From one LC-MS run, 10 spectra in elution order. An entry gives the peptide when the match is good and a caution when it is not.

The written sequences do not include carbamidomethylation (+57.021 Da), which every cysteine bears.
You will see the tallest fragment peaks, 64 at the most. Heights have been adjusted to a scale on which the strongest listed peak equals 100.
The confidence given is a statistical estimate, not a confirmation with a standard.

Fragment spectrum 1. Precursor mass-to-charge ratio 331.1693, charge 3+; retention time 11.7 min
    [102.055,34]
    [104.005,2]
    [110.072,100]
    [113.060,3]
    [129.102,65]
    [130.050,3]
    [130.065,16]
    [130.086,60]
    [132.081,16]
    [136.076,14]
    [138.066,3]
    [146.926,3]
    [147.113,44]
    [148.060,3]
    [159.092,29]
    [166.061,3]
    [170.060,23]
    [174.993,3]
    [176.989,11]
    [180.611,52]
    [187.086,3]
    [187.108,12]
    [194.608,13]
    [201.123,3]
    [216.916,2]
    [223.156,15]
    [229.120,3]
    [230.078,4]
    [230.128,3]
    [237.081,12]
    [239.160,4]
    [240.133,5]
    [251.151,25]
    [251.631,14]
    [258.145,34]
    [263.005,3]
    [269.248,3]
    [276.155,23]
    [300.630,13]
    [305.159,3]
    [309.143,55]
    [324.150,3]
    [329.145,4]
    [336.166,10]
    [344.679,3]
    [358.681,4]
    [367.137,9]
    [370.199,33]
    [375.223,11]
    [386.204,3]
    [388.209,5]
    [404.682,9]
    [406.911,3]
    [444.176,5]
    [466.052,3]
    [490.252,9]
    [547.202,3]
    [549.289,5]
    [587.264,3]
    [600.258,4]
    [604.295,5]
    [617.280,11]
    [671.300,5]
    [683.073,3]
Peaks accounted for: 110.072 [H immonium], 129.102 [y1-H2O], 130.086 [y1-NH3], 309.143 [b5(2+)], 147.113 [y1], 258.145 [y2-H2O], 102.055 [E immonium], 370.199 [b3-H2O], 251.151 [b2], 276.155 [y2], 223.156 [a2], 251.631 [b4(2+)], 194.608 [b3(2+)], 300.630 [b5-NH3(2+)], 617.280 [b5], 375.223 [y3], 490.252 [y4], 367.137 [internal-HND], 388.209 [b3], 604.295 [y5], 230.078 [internal-ND], 358.681 [b6(2+)], 600.258 [b5-NH3], 329.145 [internal-NDV], 587.264 [y5-NH3], 201.123 [internal-VE-CO], 229.120 [internal-VE]
Sequences that fit:
1. HLHNDVEK | confident
PTMs: none | Calculated monoisotopic mass: 990.4883 Da | Bond coverage: 6 of 7 | Protein: Protein polybromo-1 (PBRM1, Q86U86) | Position in protein: 897-904 | Observed mass: 990.486 Da

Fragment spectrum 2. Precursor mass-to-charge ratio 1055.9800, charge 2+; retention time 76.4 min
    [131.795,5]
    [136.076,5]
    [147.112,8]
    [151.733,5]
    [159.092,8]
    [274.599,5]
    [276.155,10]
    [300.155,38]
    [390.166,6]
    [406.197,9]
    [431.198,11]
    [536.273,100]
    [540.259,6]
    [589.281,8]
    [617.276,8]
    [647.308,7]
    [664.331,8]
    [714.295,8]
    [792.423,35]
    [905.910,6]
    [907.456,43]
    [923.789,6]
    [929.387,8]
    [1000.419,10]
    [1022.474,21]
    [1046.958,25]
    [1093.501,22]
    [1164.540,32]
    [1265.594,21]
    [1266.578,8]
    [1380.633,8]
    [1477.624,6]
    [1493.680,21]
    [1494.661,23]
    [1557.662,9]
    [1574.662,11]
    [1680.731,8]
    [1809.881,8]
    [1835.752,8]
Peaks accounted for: 536.273 [y4], 907.456 [y7], 300.155 [b3], 792.423 [y6], 1164.540 [y10], 1046.958 [precursor-H2O(2+)], 1494.661 [y13], 1093.501 [y9], 1022.474 [y8], 1265.594 [y11], 431.198 [b4], 276.155 [y2], 1000.419 [b9-H2O], 1557.662 [b14-H2O], 589.281 [a5], 714.295 [b6-NH3], 617.276 [b5], 1680.731 [y14], 147.112 [y1], 929.387 [b8-H2O], 159.092 [W immonium], 664.331 [y5], 1380.633 [y12], 647.308 [y5-NH3], 1477.624 [y13-NH3], 390.166 [internal-PYE], 136.076 [Y immonium]
Sequences that fit:
1. LGEMWNN[+0.9840]TAADDKQPYEK | leaning
2. LGEMWNNTAADDKQPYEK selected as M+1 | doubtful
3. LGEMWN[+0.9840]NTAADDKQPYEK | doubtful
Protein: High mobility group protein B1 (HMGB1, P09429) | Position in protein: 129-146 | Observed mass: 2109.945 Da

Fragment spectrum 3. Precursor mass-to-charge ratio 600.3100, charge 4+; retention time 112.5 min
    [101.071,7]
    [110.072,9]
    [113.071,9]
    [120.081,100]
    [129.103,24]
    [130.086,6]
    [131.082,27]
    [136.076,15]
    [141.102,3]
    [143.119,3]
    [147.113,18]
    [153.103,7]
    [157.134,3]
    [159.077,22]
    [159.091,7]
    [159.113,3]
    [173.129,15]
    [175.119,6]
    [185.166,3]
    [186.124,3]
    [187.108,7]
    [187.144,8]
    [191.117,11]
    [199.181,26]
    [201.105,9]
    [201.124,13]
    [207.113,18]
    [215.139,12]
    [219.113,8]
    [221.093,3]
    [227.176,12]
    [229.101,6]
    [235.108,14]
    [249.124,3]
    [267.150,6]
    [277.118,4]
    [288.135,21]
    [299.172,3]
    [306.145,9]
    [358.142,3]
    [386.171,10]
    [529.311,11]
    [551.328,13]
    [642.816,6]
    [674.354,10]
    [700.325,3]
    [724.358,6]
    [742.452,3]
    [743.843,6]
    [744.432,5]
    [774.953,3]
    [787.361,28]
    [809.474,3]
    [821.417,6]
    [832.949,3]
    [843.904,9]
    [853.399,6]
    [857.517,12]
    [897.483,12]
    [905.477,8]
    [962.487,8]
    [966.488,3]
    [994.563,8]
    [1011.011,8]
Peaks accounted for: 120.081 [F immonium], 131.082 [a2], 129.103 [y1-H2O], 159.077 [b2], 288.135 [b3-H2O], 147.113 [y1], 857.517 [y7], 897.483 [y15(2+)], 110.072 [H immonium], 306.145 [b3], 994.563 [y8], 101.071 [Q immonium], 130.086 [y1-NH3], 744.432 [y6], 358.142 [internal-PME], 832.949 [y14(2+)]
Sequences that fit:
1. ASFAPMEDKLN[+0.9840]QAHLEVQQLK | tentative
2. ASFAPMEDKLNQ[+0.9840]AHLEVQQLK | doubtful
3. ASFAPMEDKLNQAHLEVQQLK selected as M+1 | doubtful
Protein: Outer dense fiber protein 2 (ODF2, Q5BJF6) | Position in protein: 513-533 | Observed mass: 2397.211 Da

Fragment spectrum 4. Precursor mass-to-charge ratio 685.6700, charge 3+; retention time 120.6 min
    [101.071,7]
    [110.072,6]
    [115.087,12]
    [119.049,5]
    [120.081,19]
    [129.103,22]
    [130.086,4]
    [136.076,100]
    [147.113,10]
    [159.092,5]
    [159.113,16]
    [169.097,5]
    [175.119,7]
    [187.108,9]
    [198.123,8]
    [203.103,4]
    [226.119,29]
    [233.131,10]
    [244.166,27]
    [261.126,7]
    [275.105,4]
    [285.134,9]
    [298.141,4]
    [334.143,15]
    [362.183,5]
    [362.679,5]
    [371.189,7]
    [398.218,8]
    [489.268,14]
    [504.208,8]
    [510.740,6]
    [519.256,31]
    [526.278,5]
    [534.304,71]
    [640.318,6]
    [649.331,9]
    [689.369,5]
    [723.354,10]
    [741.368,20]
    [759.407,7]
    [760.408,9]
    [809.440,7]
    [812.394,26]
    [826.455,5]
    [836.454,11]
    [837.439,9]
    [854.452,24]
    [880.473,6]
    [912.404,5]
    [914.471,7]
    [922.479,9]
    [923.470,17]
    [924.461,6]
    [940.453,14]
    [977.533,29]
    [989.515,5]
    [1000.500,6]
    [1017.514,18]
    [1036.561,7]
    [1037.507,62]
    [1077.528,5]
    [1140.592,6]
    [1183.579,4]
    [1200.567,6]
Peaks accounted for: 136.076 [Y immonium], 534.304 [y4], 1037.507 [y8], 519.256 [y8(2+)], 226.119 [internal-PQ], 812.394 [y6], 854.452 [b7], 741.368 [b6], 120.081 [F immonium], 1017.514 [b8], 940.453 [y7], 723.354 [b6-H2O], 285.134 [b2], 649.331 [y5], 198.123 [internal-PQ-CO], 504.208 [internal-PQYD], 398.218 [b3], 101.071 [Q immonium], 371.189 [b6(2+)], 175.119 [y1], 1200.567 [y9], 640.318 [b5], 110.072 [H immonium], 510.740 [y8-NH3(2+)], 826.455 [a7], 989.515 [a8], 362.183 [b6-H2O(2+)], 526.278 [b4]
Sequences that fit:
1. FHLQNTLYPQYDPVYR selected as M+1 | fairly confident
PTMs: none | Calculated monoisotopic mass: 2053.0058 Da | Bond coverage: 12 of 15 | Protein: Nipped-B-like protein (NIPBL, Q6KC79) | Position in protein: 1342-1357 | Observed mass: 2053.988 Da (M+1 peak)

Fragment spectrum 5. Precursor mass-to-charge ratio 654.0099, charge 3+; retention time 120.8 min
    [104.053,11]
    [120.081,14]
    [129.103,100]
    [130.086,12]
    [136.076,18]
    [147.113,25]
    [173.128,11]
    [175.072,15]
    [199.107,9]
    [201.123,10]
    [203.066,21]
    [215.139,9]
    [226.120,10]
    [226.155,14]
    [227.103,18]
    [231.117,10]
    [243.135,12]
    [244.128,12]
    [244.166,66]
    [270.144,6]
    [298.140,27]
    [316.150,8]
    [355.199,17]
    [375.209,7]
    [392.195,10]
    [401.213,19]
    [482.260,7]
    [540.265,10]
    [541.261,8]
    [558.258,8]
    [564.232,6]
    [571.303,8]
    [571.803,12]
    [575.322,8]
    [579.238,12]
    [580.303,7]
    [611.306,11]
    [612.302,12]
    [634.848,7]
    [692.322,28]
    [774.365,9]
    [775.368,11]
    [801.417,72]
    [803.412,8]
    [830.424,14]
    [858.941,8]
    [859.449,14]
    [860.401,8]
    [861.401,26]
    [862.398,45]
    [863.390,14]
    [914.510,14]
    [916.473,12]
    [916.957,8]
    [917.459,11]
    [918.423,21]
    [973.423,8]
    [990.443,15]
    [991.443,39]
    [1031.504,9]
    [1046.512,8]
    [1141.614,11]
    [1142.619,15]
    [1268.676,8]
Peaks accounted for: 129.103 [y1-H2O], 801.417 [y7], 244.166 [y2], 692.322 [b6], 147.113 [y1], 918.423 [b8], 401.213 [y7(2+)], 227.103 [b2-NH3], 136.076 [Y immonium], 355.199 [internal-PEK], 226.155 [y2-H2O], 830.424 [y14(2+)], 914.510 [y8], 859.449 [b15(2+) 13C], 244.128 [b2], 916.473 [y16(2+)], 579.238 [b5], 130.086 [y1-NH3], 173.128 [internal-SL-CO], 611.306 [y16(3+)], 104.053 [M immonium], 226.120 [b2-H2O], 201.123 [internal-SL], 558.258 [internal-PESLM], 858.941 [b15(2+)], 1268.676 [y11], 1046.512 [b9], 575.322 [y5], 571.303 [b10-H2O(2+)], 580.303 [b10(2+)], 634.848 [y11(2+)], 375.209 [y3]
Sequences that fit:
1. KN[+0.9840]GYDLPEKLPESLMPK | confident
PTMs: deamidation on N2 | Calculated monoisotopic mass: 1959.0023 Da | Bond coverage: 12 of 16 | Protein: RalBP1-associated Eps domain-containing protein 1 (REPS1, Q96D71) | Position in protein: 354-370 | Observed mass: 1959.008 Da

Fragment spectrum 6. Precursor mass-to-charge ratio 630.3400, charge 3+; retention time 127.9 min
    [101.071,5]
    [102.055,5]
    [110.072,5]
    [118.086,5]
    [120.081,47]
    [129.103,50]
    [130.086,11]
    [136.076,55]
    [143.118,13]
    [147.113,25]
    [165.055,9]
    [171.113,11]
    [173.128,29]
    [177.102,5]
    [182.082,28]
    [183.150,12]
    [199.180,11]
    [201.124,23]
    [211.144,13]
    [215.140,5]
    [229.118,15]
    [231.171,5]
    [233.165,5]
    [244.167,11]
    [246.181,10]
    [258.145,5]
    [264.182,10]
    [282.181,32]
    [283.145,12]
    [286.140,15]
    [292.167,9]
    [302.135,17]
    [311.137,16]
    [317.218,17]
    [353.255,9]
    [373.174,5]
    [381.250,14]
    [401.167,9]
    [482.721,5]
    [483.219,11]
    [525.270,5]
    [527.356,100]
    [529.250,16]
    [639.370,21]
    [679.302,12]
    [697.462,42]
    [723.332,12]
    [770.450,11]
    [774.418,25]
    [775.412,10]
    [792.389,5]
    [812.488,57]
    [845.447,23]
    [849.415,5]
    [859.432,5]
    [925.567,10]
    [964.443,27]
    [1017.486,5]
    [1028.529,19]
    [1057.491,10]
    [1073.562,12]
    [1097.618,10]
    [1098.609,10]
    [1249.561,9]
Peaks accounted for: 527.356 [y5], 812.488 [y8], 136.076 [Y immonium], 129.103 [y1-H2O], 697.462 [y7], 282.181 [internal-PIA], 964.443 [b9], 147.113 [y1], 317.218 [y3], 286.140 [internal-LGD], 381.250 [internal-GIPI], 679.302 [b6], 130.086 [y1-NH3], 246.181 [y2], 925.567 [y9], 264.182 [y5(2+)], 1097.618 [y11], 401.167 [internal-GDLD], 1249.561 [b12], 292.167 [b2], 101.071 [Q immonium], 849.415 [b8], 258.145 [internal-SLG], 792.389 [b7], 482.721 [b9(2+)], 373.174 [internal-SLGD]
Sequences that fit:
1. YKN[+0.9840]GQSLGDLDGIPIAVK | fairly confident
2. YKNGQ[+0.9840]SLGDLDGIPIAVK | doubtful
These differ only in where the modification sits.
PTMs: deamidation on N3 | Calculated monoisotopic mass: 1887.9942 Da | Bond coverage: 12 of 17 | Protein: Glutamyl-tRNA(Gln) amidotransferase subunit A, mitochondrial (QRSL1, Q9H0R6) | Position in protein: 59-76 | Observed mass: 1887.998 Da

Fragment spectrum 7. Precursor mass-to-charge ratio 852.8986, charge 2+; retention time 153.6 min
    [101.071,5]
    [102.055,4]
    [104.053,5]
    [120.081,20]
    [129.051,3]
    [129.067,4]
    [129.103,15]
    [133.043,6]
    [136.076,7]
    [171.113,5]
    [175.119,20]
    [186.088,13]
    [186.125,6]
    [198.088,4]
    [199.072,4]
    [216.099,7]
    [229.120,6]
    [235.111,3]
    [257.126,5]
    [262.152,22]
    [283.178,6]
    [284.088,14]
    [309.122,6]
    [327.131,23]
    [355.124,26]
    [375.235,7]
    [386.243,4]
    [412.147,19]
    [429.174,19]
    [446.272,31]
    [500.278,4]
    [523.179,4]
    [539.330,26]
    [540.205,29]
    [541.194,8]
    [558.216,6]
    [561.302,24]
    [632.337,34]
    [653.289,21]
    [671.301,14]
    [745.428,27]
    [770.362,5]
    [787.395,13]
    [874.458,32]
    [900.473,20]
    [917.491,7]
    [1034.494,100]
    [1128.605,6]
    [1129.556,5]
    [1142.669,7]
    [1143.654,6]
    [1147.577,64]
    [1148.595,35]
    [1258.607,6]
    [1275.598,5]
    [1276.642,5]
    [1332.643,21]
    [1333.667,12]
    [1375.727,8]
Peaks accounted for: 1034.494 [y9], 1147.577 [y10], 632.337 [y6], 874.458 [y8], 446.272 [y4], 540.205 [b6-H2O], 355.124 [b4-H2O], 561.302 [y5], 262.152 [y2], 653.289 [b7-H2O], 175.119 [y1], 412.147 [b5-H2O], 284.088 [b3-H2O], 671.301 [b7], 186.088 [internal-GQ], 541.194 [b6-NH3], 375.235 [y3], 558.216 [b6], 133.043 [C(cam) immonium], 1258.607 [y11-NH3], 101.071 [Q immonium], 257.126 [internal-AGQ], 129.067 [internal-GA], 102.055 [a1]
Sequences that fit:
1. EN[+0.9840]GAGQICELADALSR | confident
PTMs: deamidation on N2 | Calculated monoisotopic mass: 1703.7785 Da | Bond coverage: 9 of 15 | Observed mass: 1703.783 Da

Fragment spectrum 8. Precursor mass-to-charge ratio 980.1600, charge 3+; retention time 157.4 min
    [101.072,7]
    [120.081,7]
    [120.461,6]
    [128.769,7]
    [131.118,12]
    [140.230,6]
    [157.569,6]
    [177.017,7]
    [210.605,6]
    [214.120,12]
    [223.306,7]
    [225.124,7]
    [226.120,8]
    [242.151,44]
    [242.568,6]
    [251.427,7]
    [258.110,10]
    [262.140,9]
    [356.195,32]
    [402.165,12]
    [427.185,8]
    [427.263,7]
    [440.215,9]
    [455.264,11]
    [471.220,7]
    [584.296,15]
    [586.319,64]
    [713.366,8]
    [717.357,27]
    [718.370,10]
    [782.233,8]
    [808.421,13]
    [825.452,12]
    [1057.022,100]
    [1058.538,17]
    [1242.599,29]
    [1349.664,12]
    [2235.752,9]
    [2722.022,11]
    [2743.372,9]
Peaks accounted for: 1057.022 [y19(2+)], 586.319 [y6], 242.151 [b2], 356.195 [b3], 717.357 [y7], 584.296 [b5], 808.421 [b7-NH3], 825.452 [b7], 214.120 [internal-NV], 455.264 [b4], 258.110 [internal-EQ], 262.140 [y2], 440.215 [internal-PAGVD], 226.120 [internal-PAG], 471.220 [internal-QNVE], 225.124 [b2-NH3], 101.072 [Q immonium]
Sequences that fit:
1. LQNVEQLPPDEIKELCQSVMPAGVDK selected as M+1 | leaning
2. LQNVEQ[+0.9840]LPPDEIKELCQSVMPAGVDK | doubtful
The 1 Da shift has two readings: isotope or deamidation.
Protein: Nuclear pore complex protein Nup205 (NUP205, Q92621) | Position in protein: 1840-1865 | Observed mass: 2937.458 Da (M+1 peak)

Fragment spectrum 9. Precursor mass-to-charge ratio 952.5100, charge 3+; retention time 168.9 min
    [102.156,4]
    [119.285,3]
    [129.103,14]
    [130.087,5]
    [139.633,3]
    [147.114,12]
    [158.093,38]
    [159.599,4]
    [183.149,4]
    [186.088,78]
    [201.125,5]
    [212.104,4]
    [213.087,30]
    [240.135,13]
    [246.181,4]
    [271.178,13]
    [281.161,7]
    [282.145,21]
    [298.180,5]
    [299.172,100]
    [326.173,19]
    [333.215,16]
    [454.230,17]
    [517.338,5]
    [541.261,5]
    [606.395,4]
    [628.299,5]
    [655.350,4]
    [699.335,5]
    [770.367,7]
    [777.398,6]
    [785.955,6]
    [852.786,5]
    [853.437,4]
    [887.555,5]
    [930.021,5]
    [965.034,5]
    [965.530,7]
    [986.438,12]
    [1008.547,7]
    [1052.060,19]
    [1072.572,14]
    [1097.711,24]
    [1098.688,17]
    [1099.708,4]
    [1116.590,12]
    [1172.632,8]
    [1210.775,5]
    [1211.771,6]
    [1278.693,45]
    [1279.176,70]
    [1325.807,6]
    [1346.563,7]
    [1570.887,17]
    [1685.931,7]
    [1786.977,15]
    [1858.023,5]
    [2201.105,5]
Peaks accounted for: 299.172 [b3], 186.088 [b2], 1278.693 [y25(2+)], 158.093 [a2], 213.087 [internal-PD], 1097.711 [y10], 282.145 [b3-NH3], 326.173 [internal-LPD], 1052.060 [y21(2+)], 454.230 [internal-PDIQ], 1570.887 [y15], 333.215 [y3], 1786.977 [y17], 129.103 [y1-H2O], 271.178 [a3], 147.114 [y1], 1172.632 [y23(2+)], 1685.931 [y16], 1008.547 [y20(2+)], 965.530 [y19(2+) 13C], 281.161 [b3-H2O], 785.955 [y15(2+)], 1325.807 [y12], 1211.771 [y11 13C], 887.555 [y8], 852.786 [y25(3+)], 517.338 [y5], 541.261 [internal-PDIQS], 201.125 [internal-LS], 1210.775 [y11], 1858.023 [y18], 965.034 [y19(2+)], 130.087 [y1-NH3], 246.181 [y2]
Sequences that fit:
1. NALPDIQSSAATDGTSDLPLKLEALSVK selected as M+1 | fairly confident
PTMs: none | Calculated monoisotopic mass: 2853.4971 Da | Bond coverage: 18 of 27 | Protein: cAMP-dependent protein kinase inhibitor beta (PKIB, Q9C010) | Position in protein: 28-55 | Observed mass: 2854.508 Da (M+1 peak)

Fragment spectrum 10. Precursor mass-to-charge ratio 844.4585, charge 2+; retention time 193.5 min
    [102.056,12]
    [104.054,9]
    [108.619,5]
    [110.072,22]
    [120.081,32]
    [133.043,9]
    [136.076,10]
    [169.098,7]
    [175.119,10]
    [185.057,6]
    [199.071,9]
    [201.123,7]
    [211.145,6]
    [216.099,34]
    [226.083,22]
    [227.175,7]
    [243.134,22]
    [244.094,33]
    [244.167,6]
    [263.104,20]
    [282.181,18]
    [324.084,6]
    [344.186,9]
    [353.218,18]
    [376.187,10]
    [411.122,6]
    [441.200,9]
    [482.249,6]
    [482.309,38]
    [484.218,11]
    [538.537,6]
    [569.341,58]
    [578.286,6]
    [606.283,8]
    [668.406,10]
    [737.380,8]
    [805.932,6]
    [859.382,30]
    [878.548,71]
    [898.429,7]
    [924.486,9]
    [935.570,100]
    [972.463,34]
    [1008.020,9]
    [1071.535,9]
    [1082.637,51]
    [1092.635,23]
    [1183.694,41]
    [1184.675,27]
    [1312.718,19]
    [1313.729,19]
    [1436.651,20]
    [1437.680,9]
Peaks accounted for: 935.570 [y9], 878.548 [y8], 569.341 [y5], 1082.637 [y10], 1183.694 [y11], 482.309 [y4], 120.081 [F immonium], 243.134 [internal-LE], 263.104 [b2], 1313.729 [y12 13C], 1312.718 [y12], 102.056 [E immonium], 668.406 [y6], 376.187 [b3], 175.119 [y1], 606.283 [b5], 578.286 [a5], 211.145 [internal-PL]
Sequences that fit:
1. FDLETFGPLVSPPIR | confident
PTMs: none | Calculated monoisotopic mass: 1686.8981 Da | Bond coverage: 10 of 14 | Protein: Ubiquitin carboxyl-terminal hydrolase 32 (USP32, Q8NFA0) | Position in protein: 215-229 | Observed mass: 1686.902 Da

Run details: The sample originates from Homo sapiens. Sample conditions: strain: MCF7; material: cell line. The protease used was trypsin. The method of fragmentation was HCD.